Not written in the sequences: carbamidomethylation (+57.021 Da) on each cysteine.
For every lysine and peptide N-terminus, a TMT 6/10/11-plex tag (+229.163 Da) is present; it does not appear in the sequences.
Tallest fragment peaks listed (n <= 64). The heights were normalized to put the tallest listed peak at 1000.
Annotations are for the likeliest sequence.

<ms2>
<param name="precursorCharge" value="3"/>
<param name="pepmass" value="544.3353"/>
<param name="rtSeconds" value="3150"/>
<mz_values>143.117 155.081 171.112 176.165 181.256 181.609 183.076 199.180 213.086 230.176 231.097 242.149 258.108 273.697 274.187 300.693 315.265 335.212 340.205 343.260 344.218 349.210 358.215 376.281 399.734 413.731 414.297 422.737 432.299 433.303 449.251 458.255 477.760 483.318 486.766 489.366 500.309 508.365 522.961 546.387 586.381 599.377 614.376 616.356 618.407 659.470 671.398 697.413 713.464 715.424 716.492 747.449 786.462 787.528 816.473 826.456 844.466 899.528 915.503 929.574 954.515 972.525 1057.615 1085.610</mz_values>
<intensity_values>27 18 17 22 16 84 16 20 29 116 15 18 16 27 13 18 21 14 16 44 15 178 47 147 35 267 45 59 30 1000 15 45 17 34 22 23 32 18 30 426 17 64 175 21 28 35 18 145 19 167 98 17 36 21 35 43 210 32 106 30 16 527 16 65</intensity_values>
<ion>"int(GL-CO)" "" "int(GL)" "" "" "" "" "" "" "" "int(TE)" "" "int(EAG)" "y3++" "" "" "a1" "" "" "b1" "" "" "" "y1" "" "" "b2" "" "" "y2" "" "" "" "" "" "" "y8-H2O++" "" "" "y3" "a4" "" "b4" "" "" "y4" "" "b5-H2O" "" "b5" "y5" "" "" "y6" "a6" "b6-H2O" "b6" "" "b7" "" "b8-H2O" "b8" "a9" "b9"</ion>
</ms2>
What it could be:
1. IAEATEAGLLGK: confident
Chemical formula: C67[13C]8H129N15[15N]2O22; Monoisotopic mass: 1629.9707 Da; Precursor mass error: +8.2 ppm; Backbone bonds with an ion: 10 of 11; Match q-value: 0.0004; From protein: NADH-quinone oxidoreductase subunit F (nuoF, P31979); Taxon: Escherichia coli; Observed mass: 1629.984 Da; Cleavage: one end was not made by the enzyme

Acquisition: The sample was prepared from Escherichia coli. Sample conditions: strain: DH5-alpha; material: cell lysate digest; medium: LB broth. Proteins were proteolysed with trypsin. Instrument: Orbitrap Fusion (fragmentation by HCD).